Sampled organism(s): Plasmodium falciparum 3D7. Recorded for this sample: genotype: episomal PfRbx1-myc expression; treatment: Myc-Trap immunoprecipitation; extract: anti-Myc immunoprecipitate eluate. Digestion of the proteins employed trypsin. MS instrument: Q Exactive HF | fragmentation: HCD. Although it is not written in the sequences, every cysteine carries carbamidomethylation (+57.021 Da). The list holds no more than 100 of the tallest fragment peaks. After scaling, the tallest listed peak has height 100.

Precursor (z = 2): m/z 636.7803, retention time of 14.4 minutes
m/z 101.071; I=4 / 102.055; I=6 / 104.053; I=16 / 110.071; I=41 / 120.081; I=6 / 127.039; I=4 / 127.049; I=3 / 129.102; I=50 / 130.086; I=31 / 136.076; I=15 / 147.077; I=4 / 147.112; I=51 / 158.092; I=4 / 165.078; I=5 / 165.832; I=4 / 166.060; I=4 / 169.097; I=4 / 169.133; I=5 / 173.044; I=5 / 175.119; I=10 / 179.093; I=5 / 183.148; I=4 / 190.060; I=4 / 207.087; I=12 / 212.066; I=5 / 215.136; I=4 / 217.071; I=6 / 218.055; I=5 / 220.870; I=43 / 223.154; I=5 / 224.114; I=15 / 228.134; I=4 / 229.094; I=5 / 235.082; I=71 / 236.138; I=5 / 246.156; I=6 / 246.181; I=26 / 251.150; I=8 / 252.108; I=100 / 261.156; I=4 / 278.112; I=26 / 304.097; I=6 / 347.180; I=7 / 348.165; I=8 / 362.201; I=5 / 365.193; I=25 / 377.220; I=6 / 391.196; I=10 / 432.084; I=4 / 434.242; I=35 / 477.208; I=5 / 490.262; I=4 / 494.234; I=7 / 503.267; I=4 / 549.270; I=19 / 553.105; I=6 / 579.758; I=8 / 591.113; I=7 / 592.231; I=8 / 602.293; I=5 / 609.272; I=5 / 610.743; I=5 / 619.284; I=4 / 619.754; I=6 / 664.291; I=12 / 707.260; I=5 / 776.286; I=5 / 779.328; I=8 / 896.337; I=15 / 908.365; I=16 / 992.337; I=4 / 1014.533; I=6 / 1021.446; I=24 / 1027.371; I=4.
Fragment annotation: immonium E 102.055, immonium M 104.053, immonium H 110.071, y1-18 129.102, y1-17 130.086, y1 147.112, internal HL-28 223.154, a2 224.114, b2-17 235.082, y2 246.181, internal HL 251.150, b2 252.108, internal N(+0.98)GM 304.097, b3-18 347.180, b3-17 348.165, b3 365.193, y3 377.220, y4 434.242, b4-17 477.208, b4 494.234, y5 549.270, y10^2 579.758, b5-17 592.231, y6 664.291, b6-17 707.260, y7 779.328, b8 896.337, y8 908.365, y9 1021.446, b9 1027.371
Match: NHLEDDN(+0.98)GMVK
Reliability: very high
Close rivals: n/a
Molecular formula: C51H81N15O21S
Mass error: +0.7 ppm
Backbone bonds with an ion: 10 of 10
Protein match: AP2 domain transcription factor AP2-I (PF3D7_1007700, Q8IJW6)
Protein positions: 330-340
Taxon: Plasmodium falciparum
Measured neutral mass: 1271.546 Da
Residues whose order the peaks leave open: none